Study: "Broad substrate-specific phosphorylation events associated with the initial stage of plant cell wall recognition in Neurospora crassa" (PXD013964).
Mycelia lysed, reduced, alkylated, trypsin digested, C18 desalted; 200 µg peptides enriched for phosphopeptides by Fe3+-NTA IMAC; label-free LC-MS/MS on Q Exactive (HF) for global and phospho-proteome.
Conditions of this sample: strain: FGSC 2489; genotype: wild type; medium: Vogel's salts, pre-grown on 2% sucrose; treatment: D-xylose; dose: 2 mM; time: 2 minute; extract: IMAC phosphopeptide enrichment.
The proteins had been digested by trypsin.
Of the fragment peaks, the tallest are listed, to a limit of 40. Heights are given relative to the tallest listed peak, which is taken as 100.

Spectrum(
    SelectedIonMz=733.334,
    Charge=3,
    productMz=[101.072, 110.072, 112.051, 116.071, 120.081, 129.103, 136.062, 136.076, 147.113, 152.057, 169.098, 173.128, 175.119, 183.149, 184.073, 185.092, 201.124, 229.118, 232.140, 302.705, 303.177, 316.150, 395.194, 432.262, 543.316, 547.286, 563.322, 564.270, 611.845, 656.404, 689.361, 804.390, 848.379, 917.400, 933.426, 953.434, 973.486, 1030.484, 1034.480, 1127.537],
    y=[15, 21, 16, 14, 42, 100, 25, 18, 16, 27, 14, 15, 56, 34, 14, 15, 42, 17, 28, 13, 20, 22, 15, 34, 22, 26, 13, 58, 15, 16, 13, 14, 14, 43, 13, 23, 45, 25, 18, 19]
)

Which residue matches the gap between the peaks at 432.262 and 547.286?
The observed gap, 115.024, agrees with the residue mass of aspartate (D), 115.027.

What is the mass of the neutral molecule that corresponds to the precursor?
2196.980 Da; that is (m/z − 1.00728) times 3.

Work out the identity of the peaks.
175.119 is y1, 232.140 is y2, 432.262 is y4, 547.286 is y5, 848.379 is y8, 543.316 is b5, 656.404 is b6, 973.486 is b9, 917.400 is y9-H3PO4, 1030.484 is y10-H3PO4, 1127.537 is y11-H3PO4, 564.270 is y11-H3PO4++, 316.150 is TVD internal

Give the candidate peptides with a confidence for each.
KVTVDISDDPIS[+79.9663]DGEDTVGR (confidence 0.99)

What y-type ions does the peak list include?
y1, y2, y4, y5 and y8.